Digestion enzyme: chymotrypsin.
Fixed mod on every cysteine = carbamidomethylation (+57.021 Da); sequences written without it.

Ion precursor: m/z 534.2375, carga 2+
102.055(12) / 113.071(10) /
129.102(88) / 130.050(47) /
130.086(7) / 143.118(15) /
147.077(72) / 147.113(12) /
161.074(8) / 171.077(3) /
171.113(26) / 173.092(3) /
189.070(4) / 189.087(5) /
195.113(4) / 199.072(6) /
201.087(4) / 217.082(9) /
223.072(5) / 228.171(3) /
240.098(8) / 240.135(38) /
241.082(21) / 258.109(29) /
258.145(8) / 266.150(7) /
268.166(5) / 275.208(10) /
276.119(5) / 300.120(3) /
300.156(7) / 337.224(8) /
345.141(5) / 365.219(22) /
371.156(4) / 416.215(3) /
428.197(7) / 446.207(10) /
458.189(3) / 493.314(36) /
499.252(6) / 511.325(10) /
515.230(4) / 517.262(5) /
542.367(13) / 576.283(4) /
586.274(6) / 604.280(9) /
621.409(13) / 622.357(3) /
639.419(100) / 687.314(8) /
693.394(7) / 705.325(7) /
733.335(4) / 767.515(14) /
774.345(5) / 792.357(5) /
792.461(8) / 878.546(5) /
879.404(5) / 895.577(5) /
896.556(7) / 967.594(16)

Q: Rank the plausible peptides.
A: GMKESATSEQ
Probability: 99%

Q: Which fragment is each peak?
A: 147.077 y1; 130.050 y1-NH3; 258.109 y2-H2O; 102.055 immonium E; 446.207 b4; 604.280 b6; 161.074 a2; 687.314 b7-H2O; 428.197 b4-H2O; 705.325 b7; 345.141 y3-H2O; 879.404 y8; 774.345 b8-H2O; 276.119 y2; 792.357 b8; 189.070 b2; 576.283 a6; 515.230 b5-H2O; 416.215 int. KESA

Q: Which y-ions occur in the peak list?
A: y1, y2 and y8.